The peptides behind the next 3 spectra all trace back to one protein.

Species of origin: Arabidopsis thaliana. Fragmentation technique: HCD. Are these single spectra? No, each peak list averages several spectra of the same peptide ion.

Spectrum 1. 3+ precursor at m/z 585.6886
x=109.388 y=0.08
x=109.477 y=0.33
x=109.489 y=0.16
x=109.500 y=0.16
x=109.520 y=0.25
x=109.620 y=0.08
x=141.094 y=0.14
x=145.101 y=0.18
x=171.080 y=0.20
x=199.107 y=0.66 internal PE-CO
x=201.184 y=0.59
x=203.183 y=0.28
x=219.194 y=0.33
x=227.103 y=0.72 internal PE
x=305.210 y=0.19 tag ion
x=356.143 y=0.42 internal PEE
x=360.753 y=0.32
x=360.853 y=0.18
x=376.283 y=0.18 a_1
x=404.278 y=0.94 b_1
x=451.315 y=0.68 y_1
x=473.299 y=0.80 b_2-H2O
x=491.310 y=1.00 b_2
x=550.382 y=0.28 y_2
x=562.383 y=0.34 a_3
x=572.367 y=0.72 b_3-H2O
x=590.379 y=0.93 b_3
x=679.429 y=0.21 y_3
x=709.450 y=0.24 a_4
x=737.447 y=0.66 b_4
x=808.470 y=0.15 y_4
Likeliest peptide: [iTRAQ8plex]-VSVFLPEEVK[iTRAQ8plex], near certain

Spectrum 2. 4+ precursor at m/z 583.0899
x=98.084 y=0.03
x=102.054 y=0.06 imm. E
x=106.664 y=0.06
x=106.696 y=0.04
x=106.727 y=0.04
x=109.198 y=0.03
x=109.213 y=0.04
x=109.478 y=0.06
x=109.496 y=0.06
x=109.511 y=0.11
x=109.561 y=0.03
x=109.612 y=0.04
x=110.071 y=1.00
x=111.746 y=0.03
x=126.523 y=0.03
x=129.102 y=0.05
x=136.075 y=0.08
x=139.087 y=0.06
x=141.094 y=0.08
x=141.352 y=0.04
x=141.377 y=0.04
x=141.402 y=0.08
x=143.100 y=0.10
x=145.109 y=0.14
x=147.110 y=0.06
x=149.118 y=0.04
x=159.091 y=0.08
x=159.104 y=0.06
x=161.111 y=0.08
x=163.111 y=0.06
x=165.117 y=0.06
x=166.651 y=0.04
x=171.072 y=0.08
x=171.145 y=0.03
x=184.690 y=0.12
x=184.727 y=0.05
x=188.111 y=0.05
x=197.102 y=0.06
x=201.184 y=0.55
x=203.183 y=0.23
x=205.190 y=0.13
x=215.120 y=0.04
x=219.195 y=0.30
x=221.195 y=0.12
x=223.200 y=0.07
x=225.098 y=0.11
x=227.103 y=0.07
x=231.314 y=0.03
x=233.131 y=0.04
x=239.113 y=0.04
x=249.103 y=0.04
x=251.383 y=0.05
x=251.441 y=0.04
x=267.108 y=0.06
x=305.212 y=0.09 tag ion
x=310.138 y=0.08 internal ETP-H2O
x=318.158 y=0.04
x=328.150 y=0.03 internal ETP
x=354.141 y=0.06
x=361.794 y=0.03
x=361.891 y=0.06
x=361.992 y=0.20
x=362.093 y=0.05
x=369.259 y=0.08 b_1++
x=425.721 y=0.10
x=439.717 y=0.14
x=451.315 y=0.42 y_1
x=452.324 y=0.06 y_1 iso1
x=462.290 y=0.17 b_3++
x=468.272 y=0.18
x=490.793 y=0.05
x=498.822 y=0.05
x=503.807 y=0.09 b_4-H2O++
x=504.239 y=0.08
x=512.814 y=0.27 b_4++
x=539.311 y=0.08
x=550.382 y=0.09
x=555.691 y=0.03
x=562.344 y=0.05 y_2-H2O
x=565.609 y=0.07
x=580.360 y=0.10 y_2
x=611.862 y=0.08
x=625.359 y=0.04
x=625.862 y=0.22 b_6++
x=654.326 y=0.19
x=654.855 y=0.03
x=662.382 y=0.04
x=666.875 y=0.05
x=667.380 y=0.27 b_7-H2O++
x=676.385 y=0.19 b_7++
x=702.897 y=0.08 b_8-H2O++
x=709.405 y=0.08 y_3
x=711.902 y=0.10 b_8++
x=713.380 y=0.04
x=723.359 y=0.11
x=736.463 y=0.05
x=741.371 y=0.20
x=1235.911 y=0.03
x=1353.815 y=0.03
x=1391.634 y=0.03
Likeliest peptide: [iTRAQ8plex]-K[iTRAQ8plex]GETPETAVVEEK[iTRAQ8plex], near certain

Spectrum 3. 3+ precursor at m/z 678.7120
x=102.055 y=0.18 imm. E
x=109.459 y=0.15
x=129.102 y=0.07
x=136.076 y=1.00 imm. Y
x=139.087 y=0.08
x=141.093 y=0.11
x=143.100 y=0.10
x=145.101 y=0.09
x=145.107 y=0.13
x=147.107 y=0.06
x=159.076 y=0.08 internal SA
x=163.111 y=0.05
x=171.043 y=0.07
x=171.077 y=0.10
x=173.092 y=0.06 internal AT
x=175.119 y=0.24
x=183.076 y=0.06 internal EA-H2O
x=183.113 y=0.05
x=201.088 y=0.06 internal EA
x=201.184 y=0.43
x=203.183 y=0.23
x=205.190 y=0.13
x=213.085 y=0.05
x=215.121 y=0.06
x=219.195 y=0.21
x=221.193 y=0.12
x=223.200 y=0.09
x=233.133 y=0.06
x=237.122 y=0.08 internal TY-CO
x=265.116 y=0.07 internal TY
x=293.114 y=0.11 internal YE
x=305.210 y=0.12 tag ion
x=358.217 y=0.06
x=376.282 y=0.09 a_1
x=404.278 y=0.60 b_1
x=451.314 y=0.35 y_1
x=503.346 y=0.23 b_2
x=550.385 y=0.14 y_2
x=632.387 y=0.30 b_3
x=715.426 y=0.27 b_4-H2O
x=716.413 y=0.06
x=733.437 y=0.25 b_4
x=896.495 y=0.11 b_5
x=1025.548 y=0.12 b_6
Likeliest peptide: [iTRAQ8plex]-VVETYEATSAEVK[iTRAQ8plex], near certain

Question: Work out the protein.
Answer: Plasma membrane-associated cation-binding protein 1 (PCAP1, Q96262).

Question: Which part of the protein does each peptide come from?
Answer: VVETYEATSAEVK (55-67), VSVFLPEEVK (126-135), KGETPETAVVEEK (174-186).

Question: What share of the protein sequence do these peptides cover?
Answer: Residue count: 36 covered of 225 total (16%).